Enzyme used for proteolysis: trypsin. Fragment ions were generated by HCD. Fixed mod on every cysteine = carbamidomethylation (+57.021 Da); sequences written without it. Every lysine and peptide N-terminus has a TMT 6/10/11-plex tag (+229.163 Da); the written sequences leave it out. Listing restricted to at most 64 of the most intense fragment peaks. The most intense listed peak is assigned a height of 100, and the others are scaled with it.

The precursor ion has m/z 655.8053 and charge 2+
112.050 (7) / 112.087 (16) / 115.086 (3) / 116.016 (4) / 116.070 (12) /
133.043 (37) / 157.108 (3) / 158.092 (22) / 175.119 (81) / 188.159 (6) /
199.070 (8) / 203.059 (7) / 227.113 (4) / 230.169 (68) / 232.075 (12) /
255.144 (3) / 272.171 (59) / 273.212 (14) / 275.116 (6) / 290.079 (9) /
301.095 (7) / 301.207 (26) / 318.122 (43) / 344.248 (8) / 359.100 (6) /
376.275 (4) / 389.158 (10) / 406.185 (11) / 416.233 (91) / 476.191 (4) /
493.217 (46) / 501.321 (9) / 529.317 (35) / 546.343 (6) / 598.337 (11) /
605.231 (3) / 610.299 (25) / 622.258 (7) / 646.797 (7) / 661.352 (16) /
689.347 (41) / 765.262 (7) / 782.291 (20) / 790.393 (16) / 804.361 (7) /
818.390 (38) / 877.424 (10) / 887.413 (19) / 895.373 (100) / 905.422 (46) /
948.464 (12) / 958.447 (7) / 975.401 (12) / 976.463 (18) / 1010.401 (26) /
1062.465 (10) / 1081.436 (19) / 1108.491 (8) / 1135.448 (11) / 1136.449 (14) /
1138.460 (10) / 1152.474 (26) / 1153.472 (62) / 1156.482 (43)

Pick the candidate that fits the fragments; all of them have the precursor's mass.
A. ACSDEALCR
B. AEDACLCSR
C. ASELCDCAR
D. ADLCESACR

Final answer: D, ADLCESACR. Ion matches (b and y): 4 for A, 3 for B, 6 for C and 14 for D.

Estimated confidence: confident, 99%
Fragment assignments:
  175.119 y1 +R
  406.185 y3 +AC
  493.217 y4 +S
  622.258 y5 +E
  782.291 y6 +C
  895.373 y7 +L
  1010.401 y8 +D
  301.207 b1 +A
  416.233 b2 +D
  529.317 b3 +L
  689.347 b4 +C
  818.390 b5 +E
  905.422 b6 +S
  976.463 b7 +A
  157.108 y1-18
  158.092 y1-17
  318.122 y2-17
  389.158 y3-17
  476.191 y4-17
  605.231 y5-17
  765.262 y6-17
  887.413 b6-18
  958.447 b7-18
  273.212 a1
  501.321 a3
  661.352 a4
  790.393 a5
  877.424 a6
  948.464 a7
  646.797 precursor-18^2
  232.075 int(AC)
  290.079 int(CE)
  112.087 immonium R-17
  133.043 immonium C(cam)
  230.169 tag ion